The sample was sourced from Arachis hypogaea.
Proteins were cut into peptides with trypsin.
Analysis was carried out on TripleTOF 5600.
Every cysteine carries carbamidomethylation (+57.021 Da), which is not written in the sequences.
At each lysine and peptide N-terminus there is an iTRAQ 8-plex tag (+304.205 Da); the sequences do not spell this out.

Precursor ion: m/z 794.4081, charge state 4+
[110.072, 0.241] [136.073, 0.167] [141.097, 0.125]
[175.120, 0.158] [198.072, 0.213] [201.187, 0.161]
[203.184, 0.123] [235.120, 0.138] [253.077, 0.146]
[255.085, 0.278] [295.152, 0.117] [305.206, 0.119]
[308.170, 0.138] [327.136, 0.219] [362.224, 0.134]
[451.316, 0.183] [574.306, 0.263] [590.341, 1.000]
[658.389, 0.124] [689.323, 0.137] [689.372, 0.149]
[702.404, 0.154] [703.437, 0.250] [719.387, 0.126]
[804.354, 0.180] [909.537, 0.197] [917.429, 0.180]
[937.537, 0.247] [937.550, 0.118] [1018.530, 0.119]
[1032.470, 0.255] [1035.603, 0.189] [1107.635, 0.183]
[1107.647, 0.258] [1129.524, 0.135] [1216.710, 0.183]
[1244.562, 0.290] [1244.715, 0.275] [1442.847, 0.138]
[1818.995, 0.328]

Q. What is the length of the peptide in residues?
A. 25 amino acid residues.

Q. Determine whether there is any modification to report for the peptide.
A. No, none to report.

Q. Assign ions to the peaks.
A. y1 +R at 175.120 | y4 +YVH at 574.306 | y5 +D at 689.323 | y6 +D at 804.354 | y8 +DI at 1032.470 | b3 +GLD at 590.341 | b4 +I at 703.437 | b6 +PH at 937.537 | b8 +VA at 1107.647 | b9 +H at 1244.715 | b11 +VV at 1442.847 | b14 +NFD at 1818.995 | y2-NH3 at 295.152 | a9 at 1216.710 | int(PH) at 235.120 | int(HVA) at 308.170 | imm H at 110.072 | imm Y at 136.073

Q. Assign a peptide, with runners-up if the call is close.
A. GLDIPHVAHVVNFDLPNDIDDYVHR (98%)

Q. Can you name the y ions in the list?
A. y1, y4, y5, y6 and y8.